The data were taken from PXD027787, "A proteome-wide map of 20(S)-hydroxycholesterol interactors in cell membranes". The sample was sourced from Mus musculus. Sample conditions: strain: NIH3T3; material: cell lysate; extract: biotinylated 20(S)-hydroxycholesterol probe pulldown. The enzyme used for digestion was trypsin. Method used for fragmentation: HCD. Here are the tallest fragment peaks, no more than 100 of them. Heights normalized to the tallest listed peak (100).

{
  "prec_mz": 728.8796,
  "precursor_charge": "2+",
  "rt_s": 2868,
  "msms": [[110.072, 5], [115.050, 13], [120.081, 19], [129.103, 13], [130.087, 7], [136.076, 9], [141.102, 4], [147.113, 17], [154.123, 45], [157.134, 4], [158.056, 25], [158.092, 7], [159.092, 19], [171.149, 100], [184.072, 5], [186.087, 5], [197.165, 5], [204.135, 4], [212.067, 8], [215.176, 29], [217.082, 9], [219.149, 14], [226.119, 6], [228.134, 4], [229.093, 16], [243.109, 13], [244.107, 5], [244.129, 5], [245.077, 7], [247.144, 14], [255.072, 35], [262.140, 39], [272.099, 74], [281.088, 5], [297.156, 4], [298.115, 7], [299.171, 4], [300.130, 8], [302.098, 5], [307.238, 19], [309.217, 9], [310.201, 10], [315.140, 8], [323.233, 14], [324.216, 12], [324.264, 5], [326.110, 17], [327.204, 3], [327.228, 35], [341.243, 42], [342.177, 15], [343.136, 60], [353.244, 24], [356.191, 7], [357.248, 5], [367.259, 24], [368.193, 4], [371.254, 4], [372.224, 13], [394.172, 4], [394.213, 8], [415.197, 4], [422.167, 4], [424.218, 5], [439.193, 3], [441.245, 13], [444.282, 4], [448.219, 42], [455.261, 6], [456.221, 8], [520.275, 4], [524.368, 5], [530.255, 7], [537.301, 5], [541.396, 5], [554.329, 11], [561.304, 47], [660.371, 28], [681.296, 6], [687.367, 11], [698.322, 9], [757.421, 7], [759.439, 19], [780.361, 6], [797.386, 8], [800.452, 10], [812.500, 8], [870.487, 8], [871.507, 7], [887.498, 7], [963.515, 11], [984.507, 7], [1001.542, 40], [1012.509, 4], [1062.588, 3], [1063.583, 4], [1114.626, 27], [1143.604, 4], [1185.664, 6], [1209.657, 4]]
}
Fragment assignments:
- 147.113: y1 +K
- 262.140: y2 +D
- 448.219: y3 +W
- 561.304: y4 +L
- 660.371: y5 +V
- 759.439: y6 +V
- 887.498: y7 +Q
- 1001.542: y8 +N
- 1114.626: y9 +L
- 1185.664: y10 +A
- 158.056: b1 +(carb)-N
- 272.099: b2 +N
- 343.136: b3 +A
- 456.221: b4 +L
- 698.322: b6 +NQ
- 797.386: b7 +V
- 129.103: y1-H2O
- 130.087: y1-NH3
- 244.129: y2-H2O
- 984.507: y8-NH3
- 255.072: b2-NH3
- 326.110: b3-NH3
- 439.193: b4-NH3
- 681.296: b6-NH3
- 780.361: b7-NH3
- 244.107: a2
- 315.140: a3
- 158.092: int(NA-CO)
- 186.087: int(NA)
- 228.134: int(LN)
- 243.109: int(NQ)
- 299.171: int(NAL)
- 327.204: int(QVV)
- 342.177: int(NQV)
- 356.191: int(LNQ)
- 415.197: int(LWD)
- 441.245: int(NQVV)
- 455.261: int(LNQV)
- 159.092: imm(W)
Likeliest peptide: (carb)-NNALNQVVLWDK
Probability: 75%
Next best: none close